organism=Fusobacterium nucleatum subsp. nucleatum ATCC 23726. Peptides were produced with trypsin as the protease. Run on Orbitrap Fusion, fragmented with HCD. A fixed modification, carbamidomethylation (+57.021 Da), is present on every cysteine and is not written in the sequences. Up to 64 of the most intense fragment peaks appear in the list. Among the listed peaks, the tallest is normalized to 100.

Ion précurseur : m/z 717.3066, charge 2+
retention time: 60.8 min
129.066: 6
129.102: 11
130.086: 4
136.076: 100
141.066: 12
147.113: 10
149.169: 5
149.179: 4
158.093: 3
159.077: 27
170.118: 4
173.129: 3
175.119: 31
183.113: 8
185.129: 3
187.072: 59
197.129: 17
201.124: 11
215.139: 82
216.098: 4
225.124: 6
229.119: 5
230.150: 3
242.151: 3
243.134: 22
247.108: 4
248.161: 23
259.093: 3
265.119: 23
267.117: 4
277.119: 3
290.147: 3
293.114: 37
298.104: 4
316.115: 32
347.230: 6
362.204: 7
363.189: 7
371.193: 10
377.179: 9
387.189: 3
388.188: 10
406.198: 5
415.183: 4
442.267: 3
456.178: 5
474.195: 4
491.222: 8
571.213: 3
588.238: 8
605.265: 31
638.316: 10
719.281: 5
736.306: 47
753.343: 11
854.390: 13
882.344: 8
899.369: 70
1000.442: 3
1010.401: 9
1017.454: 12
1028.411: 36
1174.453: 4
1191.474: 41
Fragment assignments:
ion	m/z
Imm-Y	136.076
a2	215.139
y7	899.369
y6	736.306
y9	1191.474
internal YE	293.114
y8	1028.411
y5	605.265
y1	175.119
internal YE-CO	265.119
b2	243.134
b3-H2O	388.188
y8-H2O	1010.401
y3	377.179
y7-NH3	882.344
y5-NH3	588.238
y4	491.222
b2-H2O	225.124
internal YEY	456.178
y6-NH3	719.281
b3	406.198
y9-NH3	1174.453
y4-NH3	474.195
y1-NH3	158.093
y2	290.147
Candidate peptides:
1. EIYEYMNNSDR: 0.99
Precursor error: +4.0 ppm; Explained intensity: 62%; Taxon: Fusobacterium nucleatum; Observed mass: 1432.599 Da